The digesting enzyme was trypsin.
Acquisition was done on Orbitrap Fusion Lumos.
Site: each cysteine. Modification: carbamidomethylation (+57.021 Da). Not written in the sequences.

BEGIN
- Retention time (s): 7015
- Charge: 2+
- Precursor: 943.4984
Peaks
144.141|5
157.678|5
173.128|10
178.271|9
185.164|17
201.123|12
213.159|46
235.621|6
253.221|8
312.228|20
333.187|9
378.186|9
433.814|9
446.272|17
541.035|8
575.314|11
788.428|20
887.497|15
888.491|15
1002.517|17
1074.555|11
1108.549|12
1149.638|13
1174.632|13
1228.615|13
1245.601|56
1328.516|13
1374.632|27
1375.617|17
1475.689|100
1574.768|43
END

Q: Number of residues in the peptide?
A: 17 residues in total.

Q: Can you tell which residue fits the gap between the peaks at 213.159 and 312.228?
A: The two peaks differ by 99.069; this matches valine (V), residue mass 99.068.

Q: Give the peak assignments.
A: 1475.689 y13 | 1245.601 y11 | 213.159 b2 | 1574.768 y14 | 1374.632 y12 | 788.428 y7 | 312.228 b3 | 446.272 y4 | 185.164 a2 | 1002.517 y9 | 887.497 y8 | 201.123 VT internal | 575.314 y5 | 173.128 VT-CO internal | 333.187 y3

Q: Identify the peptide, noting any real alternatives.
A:
* VLVVTENEDVNVELSAR 99%

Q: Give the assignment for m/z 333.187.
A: The ion y3 gives the peak at m/z 333.187; it corresponds to the last 3 residues (SAR), charge 1+.

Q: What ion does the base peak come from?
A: m/z 1475.689 is due to y13, that is, the last 13 residues (TENEDVNVELSAR), charge 1+.

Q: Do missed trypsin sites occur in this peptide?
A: Count: 0.